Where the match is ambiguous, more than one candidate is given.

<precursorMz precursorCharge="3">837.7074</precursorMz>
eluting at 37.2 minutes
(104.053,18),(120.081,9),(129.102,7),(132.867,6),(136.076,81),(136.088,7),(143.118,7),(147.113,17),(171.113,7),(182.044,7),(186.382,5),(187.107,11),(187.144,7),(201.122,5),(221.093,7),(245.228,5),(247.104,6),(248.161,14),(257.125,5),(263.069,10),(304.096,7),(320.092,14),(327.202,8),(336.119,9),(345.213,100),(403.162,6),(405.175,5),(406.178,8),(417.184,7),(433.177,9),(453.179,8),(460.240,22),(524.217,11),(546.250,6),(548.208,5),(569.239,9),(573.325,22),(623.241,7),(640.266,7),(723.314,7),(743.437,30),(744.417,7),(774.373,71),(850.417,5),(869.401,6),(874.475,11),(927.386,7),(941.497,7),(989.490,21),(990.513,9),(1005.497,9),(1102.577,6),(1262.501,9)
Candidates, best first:
  YGYNAATGEYGDM(+15.99)IDMGILDPTK (near certain)
Formula: C109H163N25O39S2
Calculated mass: 2510.0981 Da
Bonds covered: 14 of 22
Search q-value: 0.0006
Protein match: Chaperonin GroEL (groL, A0ABD4KMS5)
Protein positions: 476-498
Taxon: Vibrio anguillarum
Marked peaks: {"104.053": "immonium M", "129.102": "y1-H2O", "136.076": "immonium Y", "143.118": "internal GI-CO", "147.113": "y1", "171.113": "internal GI", "221.093": "b2", "248.161": "y2", "257.125": "internal NAA", "263.069": "internal DM(+15.99)", "304.096": "internal DMG", "320.092": "internal GDM(+15.99)", "327.202": "y3-H2O", "336.119": "internal YGD", "345.213": "y3", "417.184": "internal IDMG", "433.177": "internal GDM(+15.99)I", "460.240": "y4", "569.239": "b5", "573.325": "y5", "623.241": "b6-NH3", "640.266": "b6", "723.314": "b7-H2O", "743.437": "y7", "874.475": "y8", "927.386": "b9", "989.490": "y9", "1102.577": "y10", "1262.501": "b12"}

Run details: Organisms in this study: Vibrio anguillarum and Elsinorevirus NO16. Sample conditions: material: SDS-PAGE gel band (60 kDa) of purified phage preparation; extract: in-gel trypsin digestion. Protease used: trypsin. Instrument and fragmentation method: Orbitrap Exploris 240, HCD.